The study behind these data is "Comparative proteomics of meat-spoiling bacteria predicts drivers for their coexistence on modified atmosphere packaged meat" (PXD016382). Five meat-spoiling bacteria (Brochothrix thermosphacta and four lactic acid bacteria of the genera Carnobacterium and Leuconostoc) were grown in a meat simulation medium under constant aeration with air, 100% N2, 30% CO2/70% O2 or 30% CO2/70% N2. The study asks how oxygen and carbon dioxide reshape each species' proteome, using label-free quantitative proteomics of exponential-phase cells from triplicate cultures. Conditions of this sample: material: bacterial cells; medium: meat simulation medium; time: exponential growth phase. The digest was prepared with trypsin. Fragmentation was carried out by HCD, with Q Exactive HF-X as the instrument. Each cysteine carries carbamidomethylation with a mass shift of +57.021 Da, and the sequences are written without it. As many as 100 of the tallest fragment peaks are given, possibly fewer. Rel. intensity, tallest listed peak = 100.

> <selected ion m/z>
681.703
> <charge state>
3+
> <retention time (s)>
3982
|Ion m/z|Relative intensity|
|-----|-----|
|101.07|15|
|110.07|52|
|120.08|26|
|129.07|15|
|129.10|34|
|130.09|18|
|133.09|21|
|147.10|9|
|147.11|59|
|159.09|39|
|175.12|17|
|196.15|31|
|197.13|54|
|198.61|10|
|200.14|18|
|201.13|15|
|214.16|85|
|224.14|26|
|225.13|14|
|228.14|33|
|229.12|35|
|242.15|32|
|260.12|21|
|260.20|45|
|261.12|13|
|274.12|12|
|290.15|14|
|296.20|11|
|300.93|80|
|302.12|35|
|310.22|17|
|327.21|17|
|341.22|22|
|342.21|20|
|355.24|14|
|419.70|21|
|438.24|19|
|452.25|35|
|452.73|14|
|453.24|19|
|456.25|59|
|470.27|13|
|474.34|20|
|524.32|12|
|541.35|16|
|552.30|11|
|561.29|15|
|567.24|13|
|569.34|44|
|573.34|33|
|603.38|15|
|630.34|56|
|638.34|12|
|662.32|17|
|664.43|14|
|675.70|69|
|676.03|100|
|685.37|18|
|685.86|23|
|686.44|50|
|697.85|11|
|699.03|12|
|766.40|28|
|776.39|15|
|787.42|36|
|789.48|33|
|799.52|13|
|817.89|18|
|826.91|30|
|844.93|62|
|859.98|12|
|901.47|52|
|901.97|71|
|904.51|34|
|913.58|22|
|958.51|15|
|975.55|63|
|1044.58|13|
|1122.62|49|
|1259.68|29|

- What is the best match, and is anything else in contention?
  QLIDWQHFADSVETIIK
Match confidence: 99%
Close rivals: none close

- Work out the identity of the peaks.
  [(101.07, "a1"), (110.07, "H immonium"), (120.08, "F immonium"), (129.10, "y1-H2O"), (130.09, "y1-NH3"), (147.11, "y1"), (159.09, "W immonium"), (201.13, "int. ID-CO"), (214.16, "a2"), (224.14, "b2-H2O"), (225.13, "b2-NH3"), (229.12, "int. ID"), (242.15, "b2"), (260.20, "y2"), (342.21, "int. LID"), (355.24, "b3"), (452.73, "b7-NH3^2"), (453.24, "b4-NH3"), (470.27, "b4"), (474.34, "y4"), (561.29, "b9-H2O^2"), (567.24, "int. DWQH"), (603.38, "y5"), (630.34, "y11^2"), (638.34, "b5-H2O"), (662.32, "b11-H2O^2"), (675.70, "p-H2O^3"), (676.03, "p-NH3^3"), (685.37, "y12-H2O^2"), (685.86, "y12-NH3^2"), (766.40, "b6-H2O"), (776.39, "b13-H2O^2"), (787.42, "y13^2"), (789.48, "y7"), (826.91, "b14-H2O^2"), (844.93, "y14^2"), (901.47, "y15^2"), (901.97, "y15^2+i"), (904.51, "y8"), (975.55, "y9"), (1122.62, "y10"), (1259.68, "y11")]

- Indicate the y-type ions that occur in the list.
  y1, y2, y4, y5, y7, y8, y9, y10, y11, y13, y14 and y15.

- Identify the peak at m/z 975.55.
  Ion: y9. m/z: 975.55. Corresponds to the last 9 residues (ADSVETIIK), charge 1+.